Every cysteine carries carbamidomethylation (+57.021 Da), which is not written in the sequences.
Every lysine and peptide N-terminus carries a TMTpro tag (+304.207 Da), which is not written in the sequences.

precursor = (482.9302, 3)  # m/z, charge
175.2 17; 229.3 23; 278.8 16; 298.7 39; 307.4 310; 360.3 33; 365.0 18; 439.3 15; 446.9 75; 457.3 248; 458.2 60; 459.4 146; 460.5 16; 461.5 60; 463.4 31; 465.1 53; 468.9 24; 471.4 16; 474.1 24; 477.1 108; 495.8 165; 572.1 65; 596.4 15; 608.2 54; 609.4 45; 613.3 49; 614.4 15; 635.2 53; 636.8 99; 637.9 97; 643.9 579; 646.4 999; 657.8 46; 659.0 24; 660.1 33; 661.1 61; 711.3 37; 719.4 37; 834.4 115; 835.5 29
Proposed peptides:
  PGPYDRPGAGR, high, 99%
Modifications: only the fixed ones
Chemical formula: C57[13C]7H100N18[15N]2O18
Share of listed intensity explained: 37%
Cleavages seen: 5 of 10
Observed mass: 1445.769 Da
Order not fixed by the main ion series: P1-G2, P3-Y4, P7-G10
Peaks accounted for:
| m/z | ion |
|---|---|
| 229.3 | y5++ |
| 307.4 | y6++ |
| 457.3 | y5 |
| 458.2 | y5 iso1 |
| 459.4 | b2 |
| 460.5 | b2 iso1 |
| 477.1 | prec-H2O+++ |
| 495.8 | b6++ |
| 613.3 | y6 |
| 614.4 | y6 iso1 |
| 636.8 | b10++ |
| 711.3 | y7-NH3 |
| 719.4 | b4 |
| 834.4 | b5 |
| 835.5 | b5 iso1 |

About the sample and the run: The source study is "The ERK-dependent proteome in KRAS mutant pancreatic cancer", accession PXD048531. Taxonomy: Homo sapiens. The study maps ERK-dependent protein and phosphosite changes in KRAS mutant pancreatic cancer cell lines treated with the selective ERK1/2 inhibitor SCH772984 or DMSO for 1 and 24 h. Each cell line forms one TMTpro 16-plex set (quadruplicates per condition and time), fractionated by high-pH reversed phase and analysed for global proteome and Fe-NTA/TiO2-enriched phosphoproteome. The sample: material: cultured cells; health: pancreatic ductal adenocarcinoma (KRAS mutant); extract: total peptides (global proteome); multiplexed conditions: SCH772984 1 uM vs vehicle (DMSO), 1 h and 24 h; fraction: 15. Protein digestion was performed with trypsin. Acquisition: CID on Orbitrap Fusion Lumos. MS2 resolution: low (0.5 m/z tolerance).